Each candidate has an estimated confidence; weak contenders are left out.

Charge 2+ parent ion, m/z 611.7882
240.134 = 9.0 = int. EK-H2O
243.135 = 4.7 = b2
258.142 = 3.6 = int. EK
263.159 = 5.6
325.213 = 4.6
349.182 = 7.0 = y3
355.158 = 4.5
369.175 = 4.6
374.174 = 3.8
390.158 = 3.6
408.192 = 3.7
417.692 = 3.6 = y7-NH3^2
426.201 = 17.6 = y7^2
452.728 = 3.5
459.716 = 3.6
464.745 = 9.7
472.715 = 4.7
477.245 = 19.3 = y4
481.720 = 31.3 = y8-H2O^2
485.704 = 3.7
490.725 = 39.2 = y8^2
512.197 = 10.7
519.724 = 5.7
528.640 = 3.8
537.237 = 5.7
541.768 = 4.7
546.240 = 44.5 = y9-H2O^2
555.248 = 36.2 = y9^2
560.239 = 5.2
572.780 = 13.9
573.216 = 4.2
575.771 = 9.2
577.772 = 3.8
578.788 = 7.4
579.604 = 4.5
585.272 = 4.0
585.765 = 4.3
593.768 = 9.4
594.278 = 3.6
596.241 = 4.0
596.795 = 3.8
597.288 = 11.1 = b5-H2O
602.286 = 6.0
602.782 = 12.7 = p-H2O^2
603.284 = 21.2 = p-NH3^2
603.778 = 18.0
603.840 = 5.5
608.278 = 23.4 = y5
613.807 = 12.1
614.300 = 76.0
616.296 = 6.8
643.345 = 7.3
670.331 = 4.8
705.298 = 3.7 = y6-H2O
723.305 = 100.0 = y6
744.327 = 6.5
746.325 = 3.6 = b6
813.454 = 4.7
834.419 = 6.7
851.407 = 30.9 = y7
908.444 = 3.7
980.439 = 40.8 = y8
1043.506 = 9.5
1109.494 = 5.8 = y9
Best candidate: LEEKDMQSSR
Estimated probability: 99%
Chemical formula: C48H83N15O20S
Precursor mass error: -3.4 ppm
Neutral mass: 1221.562 Da

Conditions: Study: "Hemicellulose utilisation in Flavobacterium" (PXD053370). Source organism: Flavobacterium sp. F52. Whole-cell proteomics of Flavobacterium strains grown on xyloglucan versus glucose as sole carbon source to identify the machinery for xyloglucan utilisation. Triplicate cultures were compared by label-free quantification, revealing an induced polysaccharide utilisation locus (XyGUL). Conditions of this sample: strain: DSM2064 (UW101); material: whole cells; medium: minimal A medium with xyloglucan. Cleavage enzyme: trypsin. Data were collected on Orbitrap Fusion.